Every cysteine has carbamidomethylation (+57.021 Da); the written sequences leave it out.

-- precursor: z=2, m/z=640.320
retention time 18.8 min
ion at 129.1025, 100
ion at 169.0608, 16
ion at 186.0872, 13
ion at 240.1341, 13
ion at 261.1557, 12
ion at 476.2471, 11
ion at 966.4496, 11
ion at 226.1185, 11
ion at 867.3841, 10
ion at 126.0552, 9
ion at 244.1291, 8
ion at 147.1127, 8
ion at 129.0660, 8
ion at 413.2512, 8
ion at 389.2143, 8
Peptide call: GQKVDEFSGANK
Confidence: 99%
Modified residues: none
Share of listed intensity explained: 87%
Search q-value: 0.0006
From protein: Thioredoxin (TXN, O97508)
Protein positions: 83-94
Protein's organism: Equus caballus
Neutral mass: 1278.625 Da
Fragment assignments:
int. GA	129.0660
y1-H2O	129.1025
y1	147.1127
b2-NH3	169.0608
b2	186.0872
y2-NH3	244.1291
y2	261.1557
y4	389.2143
b4	413.2512
y5	476.2471
y8	867.3841
y9	966.4496

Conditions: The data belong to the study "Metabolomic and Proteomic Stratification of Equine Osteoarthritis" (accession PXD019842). Material from Equus caballus was analysed. Recorded for this sample: material: synovial fluid; extract: native (no depletion). Cleaved with trypsin. Mass spectrometer used: Q Exactive.